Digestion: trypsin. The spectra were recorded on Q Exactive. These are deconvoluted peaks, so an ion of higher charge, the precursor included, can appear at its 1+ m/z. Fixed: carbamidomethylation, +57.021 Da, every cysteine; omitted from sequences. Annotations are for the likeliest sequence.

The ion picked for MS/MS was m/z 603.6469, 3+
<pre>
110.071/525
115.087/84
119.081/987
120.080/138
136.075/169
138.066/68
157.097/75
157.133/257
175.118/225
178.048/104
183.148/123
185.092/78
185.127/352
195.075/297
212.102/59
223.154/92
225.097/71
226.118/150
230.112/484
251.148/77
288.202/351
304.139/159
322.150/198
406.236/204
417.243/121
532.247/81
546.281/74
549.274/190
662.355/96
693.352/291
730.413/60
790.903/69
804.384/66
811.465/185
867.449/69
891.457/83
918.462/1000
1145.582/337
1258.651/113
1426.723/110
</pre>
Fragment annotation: 918.46: y7; 110.07: imm(H); 230.11: b2; 288.20: y2; 1145.58: y9; 693.35: y5; 175.12: y1; 322.15: internal PSH; 549.27: internal PSHIN; 304.14: internal PSH-H2O; 226.12: internal QP; 120.08: imm(F); 417.24: y3; 662.36: internal PSHINL; 223.15: internal HI-CO; 891.46: b8; 185.09: internal PS; 251.15: internal HI; 157.10: internal PS-CO; 546.28: y4; 225.10: internal SH; 804.38: y6-NH3; 212.10: b2-H2O
Hits: {"TQPSHINLPQFEELR": 0.99}
Modifications: none | Formula: C80H125N23O25 | Calculated monoisotopic mass: 1807.9217 Da | Precursor mass error: -1.6 ppm | Intensity explained: 60% | Bonds covered: 8 of 14 | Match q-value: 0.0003 | Measured neutral mass: 1807.919 Da